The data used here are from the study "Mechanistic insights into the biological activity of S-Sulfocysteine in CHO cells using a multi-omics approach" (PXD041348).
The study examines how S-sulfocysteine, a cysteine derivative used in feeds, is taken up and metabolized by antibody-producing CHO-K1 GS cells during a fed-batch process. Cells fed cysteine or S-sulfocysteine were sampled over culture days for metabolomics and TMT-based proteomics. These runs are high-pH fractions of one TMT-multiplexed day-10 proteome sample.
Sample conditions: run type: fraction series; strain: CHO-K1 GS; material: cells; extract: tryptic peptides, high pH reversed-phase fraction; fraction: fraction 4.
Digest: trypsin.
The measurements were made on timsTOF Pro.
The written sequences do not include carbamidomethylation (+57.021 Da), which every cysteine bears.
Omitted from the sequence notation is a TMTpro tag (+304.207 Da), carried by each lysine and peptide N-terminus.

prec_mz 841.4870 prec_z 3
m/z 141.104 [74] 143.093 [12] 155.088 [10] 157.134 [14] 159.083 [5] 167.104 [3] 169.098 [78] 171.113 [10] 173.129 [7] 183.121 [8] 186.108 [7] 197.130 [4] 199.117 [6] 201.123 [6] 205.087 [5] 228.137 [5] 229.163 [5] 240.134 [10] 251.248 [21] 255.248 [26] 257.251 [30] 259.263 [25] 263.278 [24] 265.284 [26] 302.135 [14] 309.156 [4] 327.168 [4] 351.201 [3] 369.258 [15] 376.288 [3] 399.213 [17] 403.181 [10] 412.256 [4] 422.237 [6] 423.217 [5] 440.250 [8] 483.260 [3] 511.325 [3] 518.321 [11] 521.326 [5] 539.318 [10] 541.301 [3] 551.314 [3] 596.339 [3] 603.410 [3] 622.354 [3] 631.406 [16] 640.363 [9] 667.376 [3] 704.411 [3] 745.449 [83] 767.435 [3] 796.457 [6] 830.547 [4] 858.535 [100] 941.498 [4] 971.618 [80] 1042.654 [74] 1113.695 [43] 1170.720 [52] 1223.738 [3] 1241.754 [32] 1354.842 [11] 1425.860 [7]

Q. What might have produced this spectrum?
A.
1. VGGINLLAAGAIAGVPAASLVTPAD (99%)

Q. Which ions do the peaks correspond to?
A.
ion	m/z
internal PA	169.10
internal GI	171.11
internal SL-CO	173.13
internal VP	197.13
internal SL	201.12
internal PAA	240.13
y3	302.14
internal PAAS	327.17
a1	376.29
y4	403.18
internal NLLA	412.26
internal PAASL	440.25
b3	518.32
internal PAASLV	539.32
a4	603.41
b4	631.41
b5	745.45
b6	858.54
y10	941.50
b7	971.62
b8	1042.65
b9	1113.70
b10	1170.72
b11-H2O	1223.74
b11	1241.75
b12	1354.84
b13	1425.86

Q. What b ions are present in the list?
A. b3, b4, b5, b6, b7, b8, b9, b10, b11, b12 and b13.

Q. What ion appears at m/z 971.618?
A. That peak, m/z 971.618, is b7: the first 7 residues (VGGINLL), charge 1+.